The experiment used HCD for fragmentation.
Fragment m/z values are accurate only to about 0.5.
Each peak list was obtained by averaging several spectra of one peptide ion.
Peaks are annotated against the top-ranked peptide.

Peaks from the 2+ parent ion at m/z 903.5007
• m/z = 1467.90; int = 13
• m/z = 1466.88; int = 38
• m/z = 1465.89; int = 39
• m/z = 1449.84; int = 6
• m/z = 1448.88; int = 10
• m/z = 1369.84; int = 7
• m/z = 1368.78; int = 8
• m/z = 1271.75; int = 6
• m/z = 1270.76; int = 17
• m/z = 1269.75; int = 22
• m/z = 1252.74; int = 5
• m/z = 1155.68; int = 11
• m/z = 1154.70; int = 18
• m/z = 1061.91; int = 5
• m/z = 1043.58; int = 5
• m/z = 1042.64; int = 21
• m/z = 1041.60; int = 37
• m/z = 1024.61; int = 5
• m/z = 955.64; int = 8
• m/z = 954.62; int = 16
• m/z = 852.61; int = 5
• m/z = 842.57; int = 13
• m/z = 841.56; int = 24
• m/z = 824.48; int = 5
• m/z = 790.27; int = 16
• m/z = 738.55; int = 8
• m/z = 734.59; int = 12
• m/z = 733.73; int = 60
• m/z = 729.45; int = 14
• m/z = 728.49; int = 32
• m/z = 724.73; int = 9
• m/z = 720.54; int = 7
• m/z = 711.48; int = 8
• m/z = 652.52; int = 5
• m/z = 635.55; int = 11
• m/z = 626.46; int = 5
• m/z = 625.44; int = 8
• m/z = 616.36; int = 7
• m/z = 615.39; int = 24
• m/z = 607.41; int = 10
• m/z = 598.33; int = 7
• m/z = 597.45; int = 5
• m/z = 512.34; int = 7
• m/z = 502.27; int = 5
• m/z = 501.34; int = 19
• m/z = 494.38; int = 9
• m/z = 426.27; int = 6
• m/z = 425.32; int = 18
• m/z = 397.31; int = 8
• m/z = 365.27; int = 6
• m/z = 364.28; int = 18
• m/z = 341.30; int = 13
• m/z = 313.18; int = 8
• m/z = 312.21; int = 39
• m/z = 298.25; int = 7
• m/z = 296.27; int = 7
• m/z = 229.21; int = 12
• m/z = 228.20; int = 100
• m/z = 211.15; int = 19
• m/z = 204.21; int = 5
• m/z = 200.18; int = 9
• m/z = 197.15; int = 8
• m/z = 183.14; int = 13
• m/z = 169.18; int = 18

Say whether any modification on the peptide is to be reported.
Yes, it bears carbamidomethylation on C14.

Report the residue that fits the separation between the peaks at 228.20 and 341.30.
The two peaks differ by 113.10; this matches leucine or isoleucine (L/I), residue mass 113.08.

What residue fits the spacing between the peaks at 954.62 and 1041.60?
Spacing 86.98 -> serine (S), residue mass 87.03.

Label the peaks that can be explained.
a(2) (200.18) | y(2) (204.21) | b(2)-17 (211.15) | b(2) (228.20) | b(3) (341.30) | y(3) (364.28) | y(3) M+1 (365.27) | y(4) (501.34) | y(4) M+1 (502.27) | y(9)-18^2 (512.34) | y(5)-18 (597.45) | y(5)-17 (598.33) | y(5) (615.39) | y(5) M+1 (616.36) | y(11)^2 or b(6)-17 (635.55) | b(6) (652.52) | y(6)-17 (711.48) | y(13)-18^2 (724.73) | y(6) (728.49) | y(6) M+1 (729.45) | y(13)^2 (733.73) | y(14)^2 (790.27) | y(7)-17 (824.48) | y(7) (841.56) | y(7) M+1 (842.57) | b(8) (852.61) | y(8) (954.62) | y(8) M+1 (955.64) | y(9)-17 (1024.61) | y(9) (1041.60) | y(9) M+1 (1042.64) | y(10) (1154.70) | y(10) M+1 (1155.68) | y(11)-17 (1252.74) | y(11) (1269.75) | y(11) M+1 (1270.76) | y(12) (1368.78) | y(12) M+1 (1369.84) | y(13)-17 (1448.88) | y(13)-17 M+1 (1449.84) | y(13) (1465.89) | y(13) M+1 (1466.88)

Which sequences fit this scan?
LNLPVDLSLILNHC(+57.02)GK
Conf.: 99%